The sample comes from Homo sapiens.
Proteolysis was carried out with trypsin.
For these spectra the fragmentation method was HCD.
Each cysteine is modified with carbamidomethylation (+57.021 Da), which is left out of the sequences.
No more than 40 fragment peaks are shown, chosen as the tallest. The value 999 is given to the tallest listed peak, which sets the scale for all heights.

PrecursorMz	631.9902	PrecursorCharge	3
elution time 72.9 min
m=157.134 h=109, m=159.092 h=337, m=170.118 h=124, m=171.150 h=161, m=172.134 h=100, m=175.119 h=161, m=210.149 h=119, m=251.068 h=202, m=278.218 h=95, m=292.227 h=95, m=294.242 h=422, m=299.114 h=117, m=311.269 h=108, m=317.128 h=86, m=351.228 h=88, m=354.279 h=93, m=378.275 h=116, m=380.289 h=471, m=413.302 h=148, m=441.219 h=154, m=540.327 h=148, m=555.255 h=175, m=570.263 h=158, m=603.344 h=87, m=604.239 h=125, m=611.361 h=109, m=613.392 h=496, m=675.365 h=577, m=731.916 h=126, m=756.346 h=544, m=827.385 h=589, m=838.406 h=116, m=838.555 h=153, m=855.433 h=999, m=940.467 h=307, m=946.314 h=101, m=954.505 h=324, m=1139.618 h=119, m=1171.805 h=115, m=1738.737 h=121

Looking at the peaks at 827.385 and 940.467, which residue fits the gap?
The residue matching the gap of 113.082 is leucine or isoleucine (L/I), residue mass 113.084.

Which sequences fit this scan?
[+43.0058]-RINLAEDVLAWEHER
Conf.: secure

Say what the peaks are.
159.092 is immonium W, 175.119 is y1, 441.219 is y3, 540.327 is b4, 570.263 is y4, 611.361 is b5, 756.346 is y5, 827.385 is y6, 838.406 is b7-NH3, 855.433 is b7, 940.467 is y7, 954.505 is b8

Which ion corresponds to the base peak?
That peak, m/z 855.433, is b7: the first 7 residues (RINLAED), charge 1+.